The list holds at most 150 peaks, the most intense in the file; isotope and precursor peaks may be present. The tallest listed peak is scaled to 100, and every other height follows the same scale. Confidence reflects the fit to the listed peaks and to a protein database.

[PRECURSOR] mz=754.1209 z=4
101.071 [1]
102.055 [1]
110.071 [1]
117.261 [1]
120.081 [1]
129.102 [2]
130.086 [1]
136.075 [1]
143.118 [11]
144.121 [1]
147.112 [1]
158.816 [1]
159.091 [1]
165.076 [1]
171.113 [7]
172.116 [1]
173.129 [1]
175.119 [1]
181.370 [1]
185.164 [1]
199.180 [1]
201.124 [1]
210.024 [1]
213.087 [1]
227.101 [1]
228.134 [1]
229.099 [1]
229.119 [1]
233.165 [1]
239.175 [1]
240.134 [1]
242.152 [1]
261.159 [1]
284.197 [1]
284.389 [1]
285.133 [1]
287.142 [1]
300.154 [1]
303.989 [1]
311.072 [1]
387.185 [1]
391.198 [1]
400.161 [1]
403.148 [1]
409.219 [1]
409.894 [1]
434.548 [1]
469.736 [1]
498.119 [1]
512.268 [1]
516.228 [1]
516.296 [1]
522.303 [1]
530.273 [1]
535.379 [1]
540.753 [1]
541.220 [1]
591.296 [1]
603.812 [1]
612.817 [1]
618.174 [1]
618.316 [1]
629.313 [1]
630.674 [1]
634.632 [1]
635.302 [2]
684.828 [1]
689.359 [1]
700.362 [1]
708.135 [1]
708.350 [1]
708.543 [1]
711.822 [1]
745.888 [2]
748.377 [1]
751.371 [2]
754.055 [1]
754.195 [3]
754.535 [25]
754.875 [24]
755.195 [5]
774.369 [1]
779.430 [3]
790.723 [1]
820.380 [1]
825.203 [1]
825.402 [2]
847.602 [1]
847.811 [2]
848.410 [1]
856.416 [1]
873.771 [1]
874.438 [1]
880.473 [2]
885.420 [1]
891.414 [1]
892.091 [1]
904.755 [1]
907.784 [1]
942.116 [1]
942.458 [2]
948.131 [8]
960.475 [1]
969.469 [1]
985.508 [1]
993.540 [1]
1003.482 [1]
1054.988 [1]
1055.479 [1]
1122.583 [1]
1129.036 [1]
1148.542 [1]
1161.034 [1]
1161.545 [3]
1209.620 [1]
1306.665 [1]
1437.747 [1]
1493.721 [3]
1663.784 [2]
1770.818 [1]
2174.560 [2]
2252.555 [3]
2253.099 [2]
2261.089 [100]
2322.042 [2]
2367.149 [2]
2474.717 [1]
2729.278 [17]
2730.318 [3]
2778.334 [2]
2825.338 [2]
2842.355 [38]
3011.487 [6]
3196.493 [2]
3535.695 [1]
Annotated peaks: y25 at 2842.36, y24 at 2729.28, a2 at 143.12, y25(3+) at 948.13, b2 at 171.11, y20(2+) M+1 at 1161.55, y13-H2O at 1493.72, b14(2+) at 751.37, y1-H2O at 129.10, y25-NH3 at 2825.34, y20(2+) at 1161.03, y15(2+) at 885.42, immonium H at 110.07, y5-H2O(2+) at 287.14, y1 at 147.11, a2 M+1 at 144.12, y5 at 591.30, y20(3+) at 774.37, int. GTIH at 409.22, immonium Q at 101.07, y23(3+) at 891.41, immonium E at 102.06, b3 at 284.20, y18(2+) at 1054.99, y1-NH3 at 130.09, y20-CH4SO(2+) at 1129.04, y8(2+) at 469.74, b2 M+1 at 172.12
Interpretation: AVLGTIHPDPEIEESKQETSM[+15.9949]ILDSEK picked at isotope +1
Match confidence: 0.25
Competing matches: AVLGTIHPDPEIEESKQ[+0.9840]ETSM[+15.9949]ILDSEK [0.15]
The extra dalton could be deamidation or an isotope peak.
Observed mass: 3012.454 Da (M+1 peak)

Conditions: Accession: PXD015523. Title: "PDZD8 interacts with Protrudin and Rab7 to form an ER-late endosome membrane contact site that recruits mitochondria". Origin (species): Homo sapiens. Experimental condition: strain: HCT116; material: cells; treatment: DSP crosslinking; extract: immunoprecipitation, on-bead tryptic digest. Digestion protease: trypsin. Measured on Q Exactive Plus. Fragments with a clear isotope pattern were recalculated as singly charged ions.